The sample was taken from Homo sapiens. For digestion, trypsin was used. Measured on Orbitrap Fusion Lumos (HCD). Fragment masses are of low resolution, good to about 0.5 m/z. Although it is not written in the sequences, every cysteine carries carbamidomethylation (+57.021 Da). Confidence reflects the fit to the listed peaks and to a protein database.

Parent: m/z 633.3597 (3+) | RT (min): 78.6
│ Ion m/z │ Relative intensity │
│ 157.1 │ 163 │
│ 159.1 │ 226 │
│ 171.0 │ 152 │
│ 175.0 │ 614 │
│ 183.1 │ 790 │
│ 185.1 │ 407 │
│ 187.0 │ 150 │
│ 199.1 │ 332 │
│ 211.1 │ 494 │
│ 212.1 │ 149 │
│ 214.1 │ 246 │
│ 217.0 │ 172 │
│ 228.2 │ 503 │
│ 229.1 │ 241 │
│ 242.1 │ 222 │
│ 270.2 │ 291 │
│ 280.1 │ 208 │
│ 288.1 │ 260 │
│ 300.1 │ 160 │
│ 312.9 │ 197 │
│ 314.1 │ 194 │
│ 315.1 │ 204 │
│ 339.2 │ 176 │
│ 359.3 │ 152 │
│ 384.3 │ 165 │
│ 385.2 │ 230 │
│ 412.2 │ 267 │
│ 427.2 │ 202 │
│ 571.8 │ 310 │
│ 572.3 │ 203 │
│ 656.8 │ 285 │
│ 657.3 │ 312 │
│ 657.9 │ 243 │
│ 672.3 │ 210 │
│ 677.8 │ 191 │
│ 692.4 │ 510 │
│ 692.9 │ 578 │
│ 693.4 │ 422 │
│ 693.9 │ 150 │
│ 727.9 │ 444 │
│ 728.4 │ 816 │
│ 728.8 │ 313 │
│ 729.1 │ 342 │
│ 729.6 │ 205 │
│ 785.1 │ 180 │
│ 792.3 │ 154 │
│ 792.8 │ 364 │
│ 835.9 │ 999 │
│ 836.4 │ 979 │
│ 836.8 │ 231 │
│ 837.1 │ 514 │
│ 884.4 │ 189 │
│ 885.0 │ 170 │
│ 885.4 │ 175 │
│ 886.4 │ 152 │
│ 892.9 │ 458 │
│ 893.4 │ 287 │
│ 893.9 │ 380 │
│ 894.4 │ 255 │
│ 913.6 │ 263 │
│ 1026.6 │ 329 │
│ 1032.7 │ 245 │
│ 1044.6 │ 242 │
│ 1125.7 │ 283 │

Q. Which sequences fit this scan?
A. LNSEAAAVVLQLMNIRR (firm)

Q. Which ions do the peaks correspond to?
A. 175.0: y1; 228.2: b2; 315.1: b3; 427.2: b4-NH3 or y3-NH3; 571.8: y9++; 656.8: y11++; 657.3: b7; 672.3: y5-NH3; 692.9: y12++; 727.9: y13++ or b14++; 792.8: y14++; 835.9: y15++; 892.9: y16++; 913.6: y7-NH3